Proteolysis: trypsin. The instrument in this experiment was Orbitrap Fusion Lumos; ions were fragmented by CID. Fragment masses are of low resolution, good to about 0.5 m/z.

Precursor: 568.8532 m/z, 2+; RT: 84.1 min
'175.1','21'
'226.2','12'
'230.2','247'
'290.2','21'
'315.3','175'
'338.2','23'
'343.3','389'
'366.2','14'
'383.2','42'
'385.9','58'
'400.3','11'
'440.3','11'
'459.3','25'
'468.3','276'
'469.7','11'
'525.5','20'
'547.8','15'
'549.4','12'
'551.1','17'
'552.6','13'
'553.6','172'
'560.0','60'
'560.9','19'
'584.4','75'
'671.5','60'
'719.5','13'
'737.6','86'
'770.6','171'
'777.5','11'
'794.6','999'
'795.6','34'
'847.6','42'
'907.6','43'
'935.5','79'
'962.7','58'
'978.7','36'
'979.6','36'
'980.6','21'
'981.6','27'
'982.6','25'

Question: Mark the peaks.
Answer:
794.6  y7
343.3  b1
315.3  a1
553.6  b3
737.6  b5
584.4  y5
560.0  parent-18(2+)
962.7  b7
383.2  y3-17
795.6  y7 13C
175.1  y1
525.5  a3
719.5  b5-18
400.3  y3

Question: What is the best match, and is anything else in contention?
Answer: (tmt)-LPIPSPQR - secure, 99%

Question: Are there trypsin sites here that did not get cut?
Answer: None present.

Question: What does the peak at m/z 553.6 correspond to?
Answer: m/z 553.6 is identified as b3, representing the first 3 residues (LPI), charge 1+.

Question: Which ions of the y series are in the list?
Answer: y1, y3, y5 and y7.